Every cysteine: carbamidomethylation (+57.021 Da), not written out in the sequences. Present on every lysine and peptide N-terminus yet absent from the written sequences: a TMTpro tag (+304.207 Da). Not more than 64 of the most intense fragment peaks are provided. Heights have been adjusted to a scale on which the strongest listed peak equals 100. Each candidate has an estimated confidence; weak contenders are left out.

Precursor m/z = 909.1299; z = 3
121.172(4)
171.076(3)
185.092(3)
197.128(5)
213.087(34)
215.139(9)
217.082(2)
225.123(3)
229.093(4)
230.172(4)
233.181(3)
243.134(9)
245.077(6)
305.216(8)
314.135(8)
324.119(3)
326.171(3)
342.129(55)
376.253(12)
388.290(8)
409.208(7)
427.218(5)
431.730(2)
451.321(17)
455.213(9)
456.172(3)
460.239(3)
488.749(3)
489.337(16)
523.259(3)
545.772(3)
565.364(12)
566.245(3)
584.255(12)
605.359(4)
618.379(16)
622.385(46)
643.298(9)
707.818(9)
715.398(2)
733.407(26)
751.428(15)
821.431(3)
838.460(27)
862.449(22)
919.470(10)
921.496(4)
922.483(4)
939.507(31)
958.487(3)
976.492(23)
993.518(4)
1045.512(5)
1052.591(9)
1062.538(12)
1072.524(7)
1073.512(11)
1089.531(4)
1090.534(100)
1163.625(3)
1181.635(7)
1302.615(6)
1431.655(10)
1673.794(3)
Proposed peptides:
1. AIEDEGGNPDEIEITSEGNK (prob. 0.99)
Modifications: only the fixed ones
Calculated mass: 2724.3587 Da
Protein: Scaffold attachment factor B1 (SAFB, Q15424)
Location: 64-83
What each peak is: internal PD-28 (185.092); internal IT-18 (197.128); internal PD (213.087); internal IT (215.139); internal SE (217.082); internal IE-18 (225.123); internal GGN (229.093); internal IE (243.134); internal ED (245.077); tag ion (305.216); internal PDE-18 (324.119); internal PDE (342.129); b1 (376.253); y1 (451.321); internal PDEI (455.213); internal NPDE (456.172); b2 (489.337); y2 (565.364); internal PDEIE (584.255); y3-17 (605.359); b3 (618.379); y3 (622.385); b4-18 (715.398); b4 (733.407); y4 (751.428); y5-17 (821.431); y5 (838.460); b5 (862.449); b6 (919.470); y6-18 (921.496); y6-17 (922.483); y6 (939.507); b7-18 (958.487); b7 (976.492); y7 (1052.591); a8 (1062.538); b8-18 (1072.524); b8-17 (1073.512); b8 (1090.534); y8-18 (1163.625); y8 (1181.635); b10 (1302.615); b11 (1431.655); b13 (1673.794)

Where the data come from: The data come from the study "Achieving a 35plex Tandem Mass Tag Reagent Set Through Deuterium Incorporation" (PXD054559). Organism(s): Homo sapiens. Recorded for this sample: material: cells. The protease here was trypsin. Frag. method: HCD.